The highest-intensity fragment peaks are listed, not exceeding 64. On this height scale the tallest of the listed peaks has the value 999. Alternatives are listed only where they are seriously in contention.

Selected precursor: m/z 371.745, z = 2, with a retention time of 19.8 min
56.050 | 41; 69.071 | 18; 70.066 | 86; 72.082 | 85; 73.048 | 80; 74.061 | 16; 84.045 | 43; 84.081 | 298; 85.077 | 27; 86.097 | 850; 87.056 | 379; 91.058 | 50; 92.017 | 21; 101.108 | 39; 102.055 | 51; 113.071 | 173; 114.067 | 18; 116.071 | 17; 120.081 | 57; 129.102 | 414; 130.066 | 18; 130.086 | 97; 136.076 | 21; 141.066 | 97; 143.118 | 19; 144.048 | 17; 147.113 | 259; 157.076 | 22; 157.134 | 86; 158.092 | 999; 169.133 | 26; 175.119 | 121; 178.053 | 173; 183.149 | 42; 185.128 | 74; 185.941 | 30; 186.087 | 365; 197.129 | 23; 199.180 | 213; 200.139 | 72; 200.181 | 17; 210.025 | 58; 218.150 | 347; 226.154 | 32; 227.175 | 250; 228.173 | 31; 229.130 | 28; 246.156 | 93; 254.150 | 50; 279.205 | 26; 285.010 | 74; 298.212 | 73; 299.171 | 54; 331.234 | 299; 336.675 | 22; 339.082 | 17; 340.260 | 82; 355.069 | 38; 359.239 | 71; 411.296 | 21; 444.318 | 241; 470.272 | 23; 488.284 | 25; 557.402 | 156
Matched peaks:
y1 147.113
y2 218.150
y3 331.234
y4 444.318
y5 557.402
y5++ 279.205
b2 186.087
b3 299.171
y1-H2O 129.102
y1-NH3 130.086
y2-H2O 200.139
a1 87.056
a2 158.092
int AI-CO 157.134
int AI 185.128
int II-CO 199.180
int II 227.175
int AII 298.212
int IIL 340.260
int AIIL 411.296
K-NH3 immonium 84.081
L/I immonium 86.097
K immonium 101.108
int II-CO isotope 200.181
Ranked matches:
  (cam)-GAIILAK - 70%
Measured neutral mass: 741.475 Da

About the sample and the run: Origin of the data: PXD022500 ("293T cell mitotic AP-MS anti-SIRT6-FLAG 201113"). Species of origin: Homo sapiens. The sample: strain: HEK293T; material: cells; treatment: paclitaxel (mitotic arrest); time: mitosis; medium: DMEM with 10% fetal bovine serum; extract: anti-FLAG immunoprecipitation, in-gel digest. For digestion, trypsin was used. Acquisition details: instrument Q Exactive HF, fragmentation HCD.